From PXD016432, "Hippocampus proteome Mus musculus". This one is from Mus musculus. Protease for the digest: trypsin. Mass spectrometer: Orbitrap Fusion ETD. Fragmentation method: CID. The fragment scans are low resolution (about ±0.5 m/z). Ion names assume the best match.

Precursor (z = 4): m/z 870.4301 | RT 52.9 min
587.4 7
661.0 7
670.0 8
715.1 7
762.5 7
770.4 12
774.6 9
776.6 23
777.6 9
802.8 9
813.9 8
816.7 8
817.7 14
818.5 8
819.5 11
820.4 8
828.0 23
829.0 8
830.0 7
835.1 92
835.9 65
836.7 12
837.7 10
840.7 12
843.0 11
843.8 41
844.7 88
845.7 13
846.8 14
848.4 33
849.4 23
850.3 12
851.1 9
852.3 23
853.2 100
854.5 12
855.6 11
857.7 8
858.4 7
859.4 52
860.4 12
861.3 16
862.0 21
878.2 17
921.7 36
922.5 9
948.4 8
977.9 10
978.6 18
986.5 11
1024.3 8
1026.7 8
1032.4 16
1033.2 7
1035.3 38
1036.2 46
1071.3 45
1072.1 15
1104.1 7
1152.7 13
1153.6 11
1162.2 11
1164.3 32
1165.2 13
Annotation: 587.4: y(5); 670.0: b(12) 2+; 819.5: b(15) 2+; 921.7: y(15) 2+; 948.4: y(24) 3+; 1035.3: y(17) 2+ or b(19)-H2O 2+; 1071.3: y(18) 2+; 1152.7: b(11); 1153.6: b(11) isotope; 1164.3: y(19) 2+
Match: AVTLHDQGTTQWADLSSQFYLREEDIGKNR [high, 90%]
PTMs: none
Formula: C151H232N44O51
Calculated monoisotopic mass: 3477.6913 Da
Bonds covered: 5 of 29
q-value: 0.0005
From protein: Ubiquitin-like modifier-activating enzyme 1 (Uba1, Q02053)
Residues: 98-127
Neutral mass: 3477.691 Da
Stretches of unproven order: A1-D6, Q7-Q11, A13-L15, S16-D25, I26-R30